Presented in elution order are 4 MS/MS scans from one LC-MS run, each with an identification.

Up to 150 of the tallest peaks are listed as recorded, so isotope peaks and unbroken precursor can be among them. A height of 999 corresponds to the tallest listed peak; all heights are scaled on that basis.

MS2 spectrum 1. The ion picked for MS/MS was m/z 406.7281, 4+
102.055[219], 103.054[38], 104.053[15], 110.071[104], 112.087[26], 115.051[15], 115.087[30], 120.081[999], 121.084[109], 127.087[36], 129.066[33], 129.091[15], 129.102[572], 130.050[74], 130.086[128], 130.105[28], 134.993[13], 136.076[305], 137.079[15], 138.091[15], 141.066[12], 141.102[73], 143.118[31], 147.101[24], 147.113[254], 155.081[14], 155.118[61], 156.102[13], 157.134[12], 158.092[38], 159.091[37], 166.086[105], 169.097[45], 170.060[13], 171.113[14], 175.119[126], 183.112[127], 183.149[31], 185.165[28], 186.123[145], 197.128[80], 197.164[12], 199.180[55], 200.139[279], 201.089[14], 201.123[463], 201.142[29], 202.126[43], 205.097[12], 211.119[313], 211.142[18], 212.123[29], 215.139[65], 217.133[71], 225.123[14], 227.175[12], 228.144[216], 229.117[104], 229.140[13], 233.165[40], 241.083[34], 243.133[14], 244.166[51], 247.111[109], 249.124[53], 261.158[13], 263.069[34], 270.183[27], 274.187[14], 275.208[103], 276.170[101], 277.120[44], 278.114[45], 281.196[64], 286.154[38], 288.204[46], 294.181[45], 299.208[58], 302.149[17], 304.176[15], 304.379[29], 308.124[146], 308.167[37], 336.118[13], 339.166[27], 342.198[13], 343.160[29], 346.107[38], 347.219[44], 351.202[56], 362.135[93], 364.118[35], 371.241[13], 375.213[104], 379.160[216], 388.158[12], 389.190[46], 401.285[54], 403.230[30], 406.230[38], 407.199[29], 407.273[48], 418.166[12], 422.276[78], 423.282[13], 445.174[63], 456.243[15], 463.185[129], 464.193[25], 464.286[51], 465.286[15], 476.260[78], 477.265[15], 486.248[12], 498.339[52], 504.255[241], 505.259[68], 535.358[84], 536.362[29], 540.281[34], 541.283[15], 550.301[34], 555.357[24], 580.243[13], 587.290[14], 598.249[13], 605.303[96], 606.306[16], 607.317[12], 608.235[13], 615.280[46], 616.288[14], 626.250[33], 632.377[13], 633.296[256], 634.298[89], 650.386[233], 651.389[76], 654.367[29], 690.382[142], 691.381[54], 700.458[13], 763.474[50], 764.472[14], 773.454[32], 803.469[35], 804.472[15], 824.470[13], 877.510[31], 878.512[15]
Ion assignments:
y1 +K 147.113
y2 +K 275.208
y3 +F 422.276
y4 +L 535.358
y5 +D 650.386
y6 +L 763.474
y7 +N 877.510
b2 +AR 228.144
b3 +F 375.213
b4 +E 504.255
b5 +E 633.296
y1-H2O 129.102
y1-NH3 130.086
y5-H2O 632.377
b2-NH3 211.119
b4-H2O 486.248
b5-H2O 615.280
a3 347.219
a4 476.260
a5 605.303
NLD internal 343.160
LNLD internal 456.243
Imm-E 102.055
Imm-R-NH3 112.087
Imm-F 120.081
Imm-F+i 121.084
y1-H2O+i 130.105
b2-NH3+i 212.123
y3+i 423.282
a4+i 477.265
b4+i 505.259
y4+i 536.362
a5+i 606.306
b5-H2O+i 616.288
b5+i 634.298
y5+i 651.389
y6+i 764.472
y7+i 878.512
Top hit: ARFEELNLDLFKK as its M+1 isotope
Chance of being right: 99%
Modified residues: none
Formula: C75H119N19O21
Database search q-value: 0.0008
Protein match: Uncharacterized protein (PMIC02512_LOCUS756, A0A7S2TCC2)
Neutral mass: 1622.883 Da (M+1 peak)

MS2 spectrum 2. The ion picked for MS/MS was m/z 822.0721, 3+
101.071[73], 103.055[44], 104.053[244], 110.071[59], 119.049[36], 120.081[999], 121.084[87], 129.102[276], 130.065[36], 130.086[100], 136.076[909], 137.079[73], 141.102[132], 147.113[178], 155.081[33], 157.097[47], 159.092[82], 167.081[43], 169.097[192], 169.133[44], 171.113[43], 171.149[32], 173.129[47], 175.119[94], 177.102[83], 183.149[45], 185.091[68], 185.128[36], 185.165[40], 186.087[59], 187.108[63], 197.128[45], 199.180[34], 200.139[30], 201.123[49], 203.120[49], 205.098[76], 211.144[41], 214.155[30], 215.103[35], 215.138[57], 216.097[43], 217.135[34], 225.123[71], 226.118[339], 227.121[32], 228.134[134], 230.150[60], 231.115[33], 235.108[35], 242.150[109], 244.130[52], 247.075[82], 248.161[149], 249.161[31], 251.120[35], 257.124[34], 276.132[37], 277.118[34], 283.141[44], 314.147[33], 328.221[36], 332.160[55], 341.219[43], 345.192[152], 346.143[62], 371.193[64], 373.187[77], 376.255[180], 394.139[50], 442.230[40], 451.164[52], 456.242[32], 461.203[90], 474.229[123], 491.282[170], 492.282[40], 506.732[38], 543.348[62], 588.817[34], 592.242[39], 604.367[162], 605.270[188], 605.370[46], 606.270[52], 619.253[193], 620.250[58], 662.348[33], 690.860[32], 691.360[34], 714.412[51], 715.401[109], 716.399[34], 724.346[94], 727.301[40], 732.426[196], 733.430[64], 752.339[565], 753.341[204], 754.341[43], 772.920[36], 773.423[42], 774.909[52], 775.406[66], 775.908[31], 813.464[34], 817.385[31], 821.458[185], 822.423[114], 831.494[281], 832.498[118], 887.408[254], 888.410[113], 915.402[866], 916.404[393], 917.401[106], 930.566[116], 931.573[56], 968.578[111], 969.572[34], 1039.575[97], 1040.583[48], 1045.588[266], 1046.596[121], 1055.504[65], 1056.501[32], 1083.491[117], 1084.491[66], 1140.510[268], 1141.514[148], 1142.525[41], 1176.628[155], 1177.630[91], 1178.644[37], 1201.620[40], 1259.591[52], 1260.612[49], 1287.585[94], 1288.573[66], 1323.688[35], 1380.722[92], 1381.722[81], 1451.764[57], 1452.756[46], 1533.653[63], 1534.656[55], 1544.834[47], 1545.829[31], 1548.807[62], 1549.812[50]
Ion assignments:
y1 +K 147.113
y2 +T 248.161
y3 +K 376.255
y4 +D 491.282
y5 +I 604.367
y6 +Q 732.426
y7 +V 831.494
y8 +V 930.566
y9 +D 1045.588
y10 +M 1176.628
y10²⁺ 588.817
y11 +F 1323.688
y11²⁺ 662.348
y12 +G 1380.722
y12²⁺ 690.860
y13 +A 1451.764
y14 +P 1548.807
y14²⁺ 774.909
b4 474.229
b5 +M 605.270
b6 +F 752.339
b7 +Y 915.402
b8²⁺ +P 506.732
b9 +A 1083.491
b10 +G 1140.510
b11 +F 1287.585
b13 +MD 1533.653
y1-H2O 129.102
y1-NH3 130.086
y2-H2O 230.150
y6-H2O 714.412
y6-NH3 715.401
a6 724.346
a7 887.408
a9 1055.504
a11 1259.591
PA-CO internal 141.102
PA internal 169.097
GF-CO internal 177.102
DV-CO internal 187.108
VQ-CO internal 200.139
GF internal 205.098
QI-CO internal 214.155
DV internal 215.103
PAG internal 226.118
VQ internal 228.134
QI internal 242.150
DK internal 244.130
DM internal 247.075
AGF internal 276.132
YPA internal 332.160
VQI internal 341.219
MDV internal 346.143
PAGF internal 373.187
DVVQ internal 442.230
GFMD internal 451.164
VQID internal 456.242
PAGFMD internal 619.253
Imm-Q 101.071
Imm-M 104.053
Imm-F 120.081
Imm-Y 136.076
Imm-F+i 121.084
Imm-Y+i 137.079
PAG internal+i 227.121
y2+i 249.161
y4+i 492.282
y5+i 605.370
b5+i 606.270
y12²⁺+i 691.360
y6-NH3+i 716.399
y6+i 733.430
b6+i 753.341
b6+2i 754.341
y14²⁺+i 775.406
y14²⁺+2i 775.908
y7+i 832.498
a7+i 888.410
b7+i 916.404
b7+2i 917.401
y8+i 931.573
y9+i 1046.596
a9+i 1056.501
b9+i 1084.491
b10+i 1141.514
b10+2i 1142.525
y10+i 1177.630
y12+i 1381.722
y13+i 1452.756
b13+i 1534.656
y14+i 1549.812
Top hit: TRTDMFYPAGFMDVVQIDKTK as its M+1 isotope
Chance of being right: 99%
Modified residues: none
Formula: C110H171N27O33S2
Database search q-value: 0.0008
Protein match: 40S ribosomal protein S4 (PCOR1329_LOCUS21485, A0ABN9RRE6)
Neutral mass: 2463.194 Da (M+1 peak)

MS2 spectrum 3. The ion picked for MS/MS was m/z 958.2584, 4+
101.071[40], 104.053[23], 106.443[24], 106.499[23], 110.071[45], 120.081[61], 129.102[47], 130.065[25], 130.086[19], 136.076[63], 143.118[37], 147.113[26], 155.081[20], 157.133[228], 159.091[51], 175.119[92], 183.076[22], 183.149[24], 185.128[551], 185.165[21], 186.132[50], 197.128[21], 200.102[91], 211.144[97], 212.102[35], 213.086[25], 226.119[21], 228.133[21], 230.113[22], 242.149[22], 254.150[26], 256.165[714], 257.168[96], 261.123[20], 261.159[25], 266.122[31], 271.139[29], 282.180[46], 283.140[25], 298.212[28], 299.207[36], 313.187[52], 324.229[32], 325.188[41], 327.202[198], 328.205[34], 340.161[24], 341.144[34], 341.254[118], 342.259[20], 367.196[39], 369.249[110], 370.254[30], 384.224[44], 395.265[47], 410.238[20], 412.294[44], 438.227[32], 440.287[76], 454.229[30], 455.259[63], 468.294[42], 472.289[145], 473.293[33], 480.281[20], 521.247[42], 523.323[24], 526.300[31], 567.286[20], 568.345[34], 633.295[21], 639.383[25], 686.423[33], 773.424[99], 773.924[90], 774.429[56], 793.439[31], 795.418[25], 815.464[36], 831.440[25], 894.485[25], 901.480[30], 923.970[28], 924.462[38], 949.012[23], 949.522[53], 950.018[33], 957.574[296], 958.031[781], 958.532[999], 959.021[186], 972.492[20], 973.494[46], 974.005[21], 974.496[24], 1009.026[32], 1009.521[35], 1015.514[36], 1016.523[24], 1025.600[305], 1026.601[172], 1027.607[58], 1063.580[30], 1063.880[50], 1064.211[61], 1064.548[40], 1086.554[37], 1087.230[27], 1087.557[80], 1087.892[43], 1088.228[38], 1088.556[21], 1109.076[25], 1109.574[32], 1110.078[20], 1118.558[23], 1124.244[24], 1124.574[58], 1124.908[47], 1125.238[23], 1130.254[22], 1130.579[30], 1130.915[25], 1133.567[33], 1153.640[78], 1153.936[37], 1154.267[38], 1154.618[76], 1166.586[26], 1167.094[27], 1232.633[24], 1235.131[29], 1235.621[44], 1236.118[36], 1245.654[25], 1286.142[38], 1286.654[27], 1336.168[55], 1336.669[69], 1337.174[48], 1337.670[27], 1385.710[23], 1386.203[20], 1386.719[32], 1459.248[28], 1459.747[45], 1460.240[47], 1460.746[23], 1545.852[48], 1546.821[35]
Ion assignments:
y1 +R 175.119
y4 +PSL 472.289
y6 +TI 686.423
y7 +E 815.464
y9 +PI 1025.600
y10 +Q 1153.640
y14 1545.852
y14²⁺ 773.424
y17²⁺ +GED 923.970
y18²⁺ +V 973.494
y19²⁺ +A 1009.026
y21²⁺ +SI 1109.076
y22²⁺ +D 1166.586
y23²⁺ +H 1235.131
y25²⁺ +TT 1336.168
y26²⁺ +V 1385.710
y27²⁺ +F 1459.248
y31³⁺ 1087.230
b2 +LA 185.128
b3 +A 256.165
b4 +L 369.249
b5 +A 440.287
b6 +Q 568.345
b7 +A 639.383
y4-NH3 455.259
y4-NH3²⁺ 228.133
a2 157.133
a4 341.254
a5 412.294
GP internal 155.081
PI-CO internal 183.149
AQ internal 200.102
PI internal 211.144
AGT-H2O internal 212.102
QP internal 226.119
AGT internal 230.113
IF internal 261.159
AQA internal 271.139
LAQ internal 313.187
AALA internal 327.202
TTH internal 340.161
ALAQ internal 384.224
Imm-Q 101.071
Imm-H 110.071
Imm-F 120.081
b2+i 186.132
b3+i 257.168
AALA internal+i 328.205
a4+i 342.259
b4+i 370.254
y4+i 473.293
y14²⁺+i 773.924
y14²⁺+2i 774.429
y19²⁺+i 1009.521
y9+i 1026.601
y9+2i 1027.607
y31³⁺+i 1087.557
y31³⁺+2i 1087.892
y31³⁺+3i 1088.228
y21²⁺+i 1109.574
y21²⁺+2i 1110.078
y22²⁺+i 1167.094
y25²⁺+i 1336.669
y25²⁺+2i 1337.174
y25²⁺+3i 1337.670
y26²⁺+i 1386.203
y27²⁺+i 1459.747
y27²⁺+2i 1460.240
y27²⁺+3i 1460.746
Top hit: LAALAQAGTIFVTTHDSIAVGEDGPTHQPIETIPSLR as its M+3 isotope
Chance of being right: 99%
Modified residues: none
Formula: C169H272N46O55
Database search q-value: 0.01
Neutral mass: 3829.004 Da (M+3 peak)

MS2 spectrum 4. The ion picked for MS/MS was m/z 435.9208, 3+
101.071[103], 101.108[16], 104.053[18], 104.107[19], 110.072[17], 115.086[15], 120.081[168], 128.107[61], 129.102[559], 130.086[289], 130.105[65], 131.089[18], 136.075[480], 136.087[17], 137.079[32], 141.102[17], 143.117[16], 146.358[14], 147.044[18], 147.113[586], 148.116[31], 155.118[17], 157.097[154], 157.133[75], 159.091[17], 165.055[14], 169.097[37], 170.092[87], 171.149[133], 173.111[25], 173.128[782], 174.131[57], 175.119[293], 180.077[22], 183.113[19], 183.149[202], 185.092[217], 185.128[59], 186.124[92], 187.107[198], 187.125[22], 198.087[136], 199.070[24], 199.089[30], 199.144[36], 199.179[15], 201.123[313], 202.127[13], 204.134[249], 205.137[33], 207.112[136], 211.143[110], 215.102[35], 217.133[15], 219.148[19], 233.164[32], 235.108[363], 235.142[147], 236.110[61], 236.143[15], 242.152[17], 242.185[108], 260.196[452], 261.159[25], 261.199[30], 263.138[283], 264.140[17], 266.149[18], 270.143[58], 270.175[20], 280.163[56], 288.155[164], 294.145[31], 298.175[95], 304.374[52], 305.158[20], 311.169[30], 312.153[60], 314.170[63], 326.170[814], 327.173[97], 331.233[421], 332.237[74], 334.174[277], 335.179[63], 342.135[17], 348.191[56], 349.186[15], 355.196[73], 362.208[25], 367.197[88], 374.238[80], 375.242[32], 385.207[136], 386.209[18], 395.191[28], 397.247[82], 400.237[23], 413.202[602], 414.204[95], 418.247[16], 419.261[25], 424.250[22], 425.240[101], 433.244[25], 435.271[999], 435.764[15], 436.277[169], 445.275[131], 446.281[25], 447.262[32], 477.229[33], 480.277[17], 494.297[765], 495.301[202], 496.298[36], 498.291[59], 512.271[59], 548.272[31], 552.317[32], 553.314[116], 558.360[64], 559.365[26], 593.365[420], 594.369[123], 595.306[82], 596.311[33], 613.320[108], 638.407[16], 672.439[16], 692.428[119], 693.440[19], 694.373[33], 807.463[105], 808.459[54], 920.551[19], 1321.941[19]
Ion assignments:
y1 +K 147.113
y2 +L 260.196
y3 +A 331.233
y4 +Y 494.297
y5 +V 593.365
y6 +V 692.428
y7 +D 807.463
y8 +L 920.551
b2 +TV 201.123
b3 +S 288.155
b4 +P 385.207
b5 +L 498.291
b6 +D 613.320
y1-H2O 129.102
y1-NH3 130.086
y2-H2O 242.185
b2-H2O 183.113
b3-H2O 270.143
b4-H2O 367.197
b5-H2O 480.277
b6-H2O 595.306
b7-H2O 694.373
a2 173.128
SP-CO internal 157.097
AL-CO internal 157.133
VS-H2O internal 169.097
VV-CO internal 171.149
PL-CO internal 183.149
SP internal 185.092
AL internal 185.128
VS internal 187.107
VV internal 199.144
YA-CO internal 207.112
PL internal 211.143
DV internal 215.102
YA internal 235.108
VY-CO internal 235.142
VY internal 263.138
SPL-H2O internal 280.163
SPL internal 298.175
DVV internal 314.170
PLD internal 326.170
VYA internal 334.174
YAL internal 348.191
VVY internal 362.208
VSPL internal 397.247
SPLD internal 413.202
PLDV internal 425.240
VVYA internal 433.244
VYAL internal 447.262
Imm-K 101.108
Imm-Y 136.075
y1-H2O+i 130.105
y1-NH3+i 131.089
Imm-Y+i 137.079
y1+i 148.116
a2+i 174.131
b2+i 202.127
YA internal+i 236.110
VY-CO internal+i 236.143
y2+i 261.199
VY internal+i 264.140
PLD internal+i 327.173
y3+i 332.237
VYA internal+i 335.179
b4+i 386.209
SPLD internal+i 414.204
y4+i 495.301
y5+i 594.369
b6-H2O+i 596.311
Top hit: TVSPLDVVYALK as its M+1 isotope
Chance of being right: 99%
Modified residues: none
Formula: C61H101N13O18
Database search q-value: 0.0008
Neutral mass: 1304.741 Da (M+1 peak)

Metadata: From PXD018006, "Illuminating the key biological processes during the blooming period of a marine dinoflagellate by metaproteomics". Species sampled: Prorocentrum donghaiense. Recorded for this sample: material: cells (field phytoplankton); setting: coastal sea, dinoflagellate bloom area; extract: tryptic peptides, high-pH reversed-phase fraction. Protease: trypsin. For these measurements the instrument was Q Exactive HF and fragmentation was done by HCD.